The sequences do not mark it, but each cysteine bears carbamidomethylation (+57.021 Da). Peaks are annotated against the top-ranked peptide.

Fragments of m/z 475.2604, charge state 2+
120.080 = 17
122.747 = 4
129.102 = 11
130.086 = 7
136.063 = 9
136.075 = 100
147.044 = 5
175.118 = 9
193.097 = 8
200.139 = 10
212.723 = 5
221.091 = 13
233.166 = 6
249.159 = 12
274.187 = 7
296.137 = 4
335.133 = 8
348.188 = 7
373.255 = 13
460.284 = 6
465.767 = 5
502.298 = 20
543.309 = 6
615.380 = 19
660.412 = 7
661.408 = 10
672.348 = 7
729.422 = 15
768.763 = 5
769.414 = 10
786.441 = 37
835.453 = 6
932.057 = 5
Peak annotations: 175.118 y1 +R, 274.187 y2 +V, 373.255 y3 +V, 502.298 y4 +E, 615.380 y5 +L, 729.422 y6 +N, 786.441 y7 +G, 221.091 b2 +YG, 335.133 b3 +N, 769.414 y7-NH3, 193.097 a2, 136.075 Imm-Y
Candidate: YGNLEVVR
ID confidence: 99%
PTMs: none
Precursor error: +3.5 ppm
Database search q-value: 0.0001
Source protein: AO13 ankyrin (unc-44, Q17343)
Residues: 567-574
Precursor neutral mass: 948.506 Da

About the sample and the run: Sample from Caenorhabditis elegans. Conditions of this sample: material: embryos; treatment: heat stress (26 °C); extract: GFP-Trap immunoprecipitation. Digestion was done with trypsin. Fragmentation: HCD; instrument: Orbitrap Exploris 480.